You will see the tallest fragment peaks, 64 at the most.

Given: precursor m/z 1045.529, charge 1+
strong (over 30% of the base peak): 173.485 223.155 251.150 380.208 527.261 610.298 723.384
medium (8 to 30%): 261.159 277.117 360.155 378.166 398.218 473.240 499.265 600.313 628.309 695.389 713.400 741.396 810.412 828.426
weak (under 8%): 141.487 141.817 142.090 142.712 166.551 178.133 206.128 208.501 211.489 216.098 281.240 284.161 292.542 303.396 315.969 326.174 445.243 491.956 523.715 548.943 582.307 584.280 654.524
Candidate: HLFETISQA
How sure: 99%
Modifications: none
Monoisotopic mass: 1044.5240 Da
Backbone bonds with an ion: 6 of 8
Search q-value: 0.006
Protein: Proteasome subunit beta type-3 (PSMB3, P49720)
Taxon: Homo sapiens
Measured neutral mass: 1044.522 Da
Order not shown by the fragments: H1-L2, Q8-A9
Labelled peaks: 216.098 is internal SQ; 223.155 is a2; 251.150 is b2; 261.159 is internal LF; 277.117 is internal FE; 360.155 is internal FET-H2O; 378.166 is internal FET; 398.218 is b3; 499.265 is a4; 527.261 is b4; 600.313 is a5; 610.298 is b5-H2O; 628.309 is b5; 713.400 is a6; 723.384 is b6-H2O; 741.396 is b6; 810.412 is b7-H2O; 828.426 is b7

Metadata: Sample from Homo sapiens. Sample conditions: run type: fraction series; strain: SK-N-MC expressing HLA-A*02:01; material: cells; health: Ewing sarcoma; treatment: untreated; extract: HLA class I peptides (bb7.2 immunoprecipitation); fraction: 8. Digestion enzyme: none used. Recorded on Orbitrap Fusion.